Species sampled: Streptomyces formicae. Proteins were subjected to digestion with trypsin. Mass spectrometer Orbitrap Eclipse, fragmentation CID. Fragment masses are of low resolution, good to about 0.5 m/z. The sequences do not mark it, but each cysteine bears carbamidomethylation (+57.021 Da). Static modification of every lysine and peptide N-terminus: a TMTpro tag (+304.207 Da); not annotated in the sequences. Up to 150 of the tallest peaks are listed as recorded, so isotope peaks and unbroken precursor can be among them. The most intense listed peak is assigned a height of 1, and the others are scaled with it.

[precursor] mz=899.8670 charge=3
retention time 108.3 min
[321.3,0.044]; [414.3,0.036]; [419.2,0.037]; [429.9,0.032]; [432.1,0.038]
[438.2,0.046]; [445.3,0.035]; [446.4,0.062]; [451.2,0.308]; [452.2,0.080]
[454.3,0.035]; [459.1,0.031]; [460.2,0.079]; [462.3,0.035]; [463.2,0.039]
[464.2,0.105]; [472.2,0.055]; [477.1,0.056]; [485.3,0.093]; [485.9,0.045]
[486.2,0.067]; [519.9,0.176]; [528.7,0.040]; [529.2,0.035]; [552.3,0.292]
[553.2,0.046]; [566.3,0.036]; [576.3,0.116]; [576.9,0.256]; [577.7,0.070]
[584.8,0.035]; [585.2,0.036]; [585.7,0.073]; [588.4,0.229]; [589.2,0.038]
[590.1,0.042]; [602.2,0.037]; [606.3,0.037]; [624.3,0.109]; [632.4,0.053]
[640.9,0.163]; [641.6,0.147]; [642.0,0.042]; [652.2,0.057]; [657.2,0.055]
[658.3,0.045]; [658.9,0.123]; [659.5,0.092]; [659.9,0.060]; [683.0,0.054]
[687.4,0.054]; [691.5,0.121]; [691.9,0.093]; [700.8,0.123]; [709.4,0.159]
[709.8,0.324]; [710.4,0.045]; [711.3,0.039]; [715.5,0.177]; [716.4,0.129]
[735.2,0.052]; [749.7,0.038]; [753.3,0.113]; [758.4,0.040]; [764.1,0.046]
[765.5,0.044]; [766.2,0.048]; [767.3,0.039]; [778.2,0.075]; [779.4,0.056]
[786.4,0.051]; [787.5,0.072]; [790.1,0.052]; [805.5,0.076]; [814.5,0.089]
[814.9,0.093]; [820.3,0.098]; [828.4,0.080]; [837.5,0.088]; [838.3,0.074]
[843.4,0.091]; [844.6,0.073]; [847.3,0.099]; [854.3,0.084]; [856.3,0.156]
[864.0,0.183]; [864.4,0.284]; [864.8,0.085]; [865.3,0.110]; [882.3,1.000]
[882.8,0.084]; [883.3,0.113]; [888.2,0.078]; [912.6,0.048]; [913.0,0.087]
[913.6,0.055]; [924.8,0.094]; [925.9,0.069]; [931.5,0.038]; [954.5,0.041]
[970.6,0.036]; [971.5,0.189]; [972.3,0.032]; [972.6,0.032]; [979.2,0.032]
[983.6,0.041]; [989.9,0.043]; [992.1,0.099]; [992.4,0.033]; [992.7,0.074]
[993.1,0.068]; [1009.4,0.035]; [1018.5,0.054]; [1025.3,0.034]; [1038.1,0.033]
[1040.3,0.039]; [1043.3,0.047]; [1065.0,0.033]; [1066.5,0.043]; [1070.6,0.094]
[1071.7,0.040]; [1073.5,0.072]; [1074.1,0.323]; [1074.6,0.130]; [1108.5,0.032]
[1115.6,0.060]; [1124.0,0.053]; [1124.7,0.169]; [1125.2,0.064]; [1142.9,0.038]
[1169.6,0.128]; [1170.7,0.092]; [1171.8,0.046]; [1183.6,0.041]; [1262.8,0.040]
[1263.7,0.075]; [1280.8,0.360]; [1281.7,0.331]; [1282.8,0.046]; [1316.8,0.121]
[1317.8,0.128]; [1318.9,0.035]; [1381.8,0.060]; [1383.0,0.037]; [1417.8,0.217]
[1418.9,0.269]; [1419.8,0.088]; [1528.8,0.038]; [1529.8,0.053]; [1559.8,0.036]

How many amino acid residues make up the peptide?
The peptide is 19 residues long.

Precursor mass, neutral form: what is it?
It comes to 2696.579 Da, via (m/z − 1.00728) × 3.

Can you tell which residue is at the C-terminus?
Lysine, i.e. K.

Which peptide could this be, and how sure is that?
VALPQVGSLFTPLVQQYTK
Est. probability: 0.99

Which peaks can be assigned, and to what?
451.2 is y1+; 452.2 is y1+ 13C; 552.3 is y2+; 553.2 is y2+ 13C; 576.3 is b9-H2O++; 588.4 is b3+; 589.2 is b3+ 13C; 640.9 is y8++; 658.9 is b10++; 691.5 is y9++; 709.8 is b11++; 715.5 is y3+; 814.9 is b13++; 843.4 is y4+; 864.0 is b14++; 912.6 is b6+; 954.5 is y5-NH3+; 971.5 is y5+; 992.1 is b16++; 1070.6 is y6+; 1071.7 is y6+ 13C; 1074.1 is b17++; 1169.6 is b9+; 1170.7 is b9+ 13C; 1183.6 is y7+; 1263.7 is y8-NH3+; 1280.8 is y8+; 1281.7 is y8+ 13C; 1316.8 is b10+; 1381.8 is y9+; 1383.0 is y9+ 13C; 1417.8 is b11+; 1528.8 is y10+

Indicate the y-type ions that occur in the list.
y1, y2, y3, y4, y5, y6, y7, y8, y9 and y10.